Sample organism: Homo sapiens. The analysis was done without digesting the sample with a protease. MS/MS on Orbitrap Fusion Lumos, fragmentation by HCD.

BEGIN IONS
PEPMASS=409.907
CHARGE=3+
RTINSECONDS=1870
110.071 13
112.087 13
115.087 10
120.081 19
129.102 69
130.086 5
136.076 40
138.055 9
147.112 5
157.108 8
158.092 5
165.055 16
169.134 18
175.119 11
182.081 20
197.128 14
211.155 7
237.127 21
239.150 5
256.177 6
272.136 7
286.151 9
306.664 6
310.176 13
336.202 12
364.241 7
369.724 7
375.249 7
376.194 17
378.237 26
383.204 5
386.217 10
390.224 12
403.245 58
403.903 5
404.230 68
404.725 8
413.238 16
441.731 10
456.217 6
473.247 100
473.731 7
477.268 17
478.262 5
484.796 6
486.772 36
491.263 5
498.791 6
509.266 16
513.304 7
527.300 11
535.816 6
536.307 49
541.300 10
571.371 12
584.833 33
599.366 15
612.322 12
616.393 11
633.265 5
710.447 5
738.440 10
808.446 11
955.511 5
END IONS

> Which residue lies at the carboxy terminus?
Arginine (R)

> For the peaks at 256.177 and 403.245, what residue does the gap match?
The residue mass of phenylalanine (F) is 147.068, which matches the gap of 147.068.

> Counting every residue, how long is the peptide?
The peptide has 11 residues.

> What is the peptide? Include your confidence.
1. RVFPVRPGSGR: 0.99

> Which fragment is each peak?
m/z 175.119: y1
m/z 376.194: y4
m/z 473.247: y5
m/z 237.127: y5^2
m/z 413.238: y8^2
m/z 486.772: y9^2
m/z 536.307: y10^2
m/z 256.177: b2
m/z 403.245: b3
m/z 599.366: b5
m/z 378.237: b6^2
m/z 498.791: b9^2
m/z 527.300: b10^2
m/z 157.108: y1-H2O
m/z 158.092: y1-NH3
m/z 456.217: y5-NH3
m/z 612.322: y6-NH3
m/z 306.664: y6-NH3^2
m/z 808.446: y8-NH3
m/z 404.725: y8-NH3^2
m/z 955.511: y9-NH3
m/z 478.262: y9-NH3^2
m/z 239.150: b2-NH3
m/z 120.081: b2-NH3^2
m/z 386.217: b3-NH3
m/z 738.440: b6-NH3
m/z 369.724: b6-NH3^2
m/z 375.249: a3
m/z 571.371: a5
m/z 403.903: p-H2O^3
m/z 404.230: p-NH3^3
m/z 169.134: PV-CO internal
m/z 197.128: PV internal
m/z 112.087: immonium R-NH3

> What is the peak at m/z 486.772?
The peak at m/z 486.772 is assigned to y9^2, which represents the last 9 residues (FPVRPGSGR), charge 2+.

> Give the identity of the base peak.
That's y5 at m/z 473.247, in other words the last 5 residues (PGSGR), charge 1+.